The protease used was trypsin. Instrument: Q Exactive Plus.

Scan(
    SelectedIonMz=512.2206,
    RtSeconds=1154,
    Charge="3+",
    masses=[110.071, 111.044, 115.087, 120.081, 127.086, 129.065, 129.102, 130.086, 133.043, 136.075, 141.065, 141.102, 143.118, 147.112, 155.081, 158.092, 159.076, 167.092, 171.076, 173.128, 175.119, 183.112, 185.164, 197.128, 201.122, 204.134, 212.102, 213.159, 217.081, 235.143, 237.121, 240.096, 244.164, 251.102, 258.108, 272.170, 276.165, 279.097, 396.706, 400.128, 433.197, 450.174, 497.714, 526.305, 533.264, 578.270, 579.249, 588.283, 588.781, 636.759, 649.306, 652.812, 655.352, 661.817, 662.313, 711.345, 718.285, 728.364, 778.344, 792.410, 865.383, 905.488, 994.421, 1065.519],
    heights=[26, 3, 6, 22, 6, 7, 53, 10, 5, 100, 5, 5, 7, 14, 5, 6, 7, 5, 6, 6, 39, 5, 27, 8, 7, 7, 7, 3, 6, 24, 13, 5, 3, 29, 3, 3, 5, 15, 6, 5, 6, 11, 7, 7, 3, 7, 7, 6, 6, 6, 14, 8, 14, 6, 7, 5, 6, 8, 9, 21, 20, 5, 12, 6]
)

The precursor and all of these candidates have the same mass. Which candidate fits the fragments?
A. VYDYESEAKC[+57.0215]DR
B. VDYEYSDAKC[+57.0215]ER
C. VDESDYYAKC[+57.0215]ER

A; VYDYESEAKC[+57.0215]DR. Number of matched b and y ions: 12 for A, 6 for B and 2 for C.

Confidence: almost certain
Ion assignments: Imm-C(cam) = 133.043; Imm-Y = 136.075; y1-NH3 = 158.092; y1 = 175.119; y3-NH3²⁺ = 217.081; a2 = 235.143; y7²⁺ = 433.197; y3 = 450.174; y8²⁺ = 497.714; y4 = 578.270; y9²⁺ = 579.249; y10²⁺ = 636.759; y5 = 649.306; y11²⁺ = 718.285; y6 = 778.344; y7 = 865.383; y8 = 994.421